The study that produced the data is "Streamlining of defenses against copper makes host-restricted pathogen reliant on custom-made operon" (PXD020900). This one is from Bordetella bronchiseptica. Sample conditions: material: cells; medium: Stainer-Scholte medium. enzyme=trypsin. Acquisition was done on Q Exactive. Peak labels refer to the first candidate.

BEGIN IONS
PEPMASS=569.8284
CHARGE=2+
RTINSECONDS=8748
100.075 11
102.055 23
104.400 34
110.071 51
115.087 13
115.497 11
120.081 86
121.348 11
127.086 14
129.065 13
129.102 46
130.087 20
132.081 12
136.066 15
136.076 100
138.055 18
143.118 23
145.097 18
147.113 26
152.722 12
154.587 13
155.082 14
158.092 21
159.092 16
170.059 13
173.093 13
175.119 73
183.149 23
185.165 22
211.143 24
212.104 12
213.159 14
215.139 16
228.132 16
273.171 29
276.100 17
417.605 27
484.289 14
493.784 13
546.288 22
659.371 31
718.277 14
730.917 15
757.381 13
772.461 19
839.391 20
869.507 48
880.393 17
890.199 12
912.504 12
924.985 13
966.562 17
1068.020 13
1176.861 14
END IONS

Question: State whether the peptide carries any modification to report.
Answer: No, there is none to report.

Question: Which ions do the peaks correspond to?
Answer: immonium E at 102.055, a2 at 145.097, b2-H2O at 155.082, y1-NH3 at 158.092, b2 at 173.093, y1 at 175.119, y4 at 546.288, y5 at 659.371, y6 at 772.461, y7 at 869.507, y8 at 966.562

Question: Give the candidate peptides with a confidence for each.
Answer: ATPPLIELER
Estimated probability: 99%

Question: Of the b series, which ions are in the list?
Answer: b2.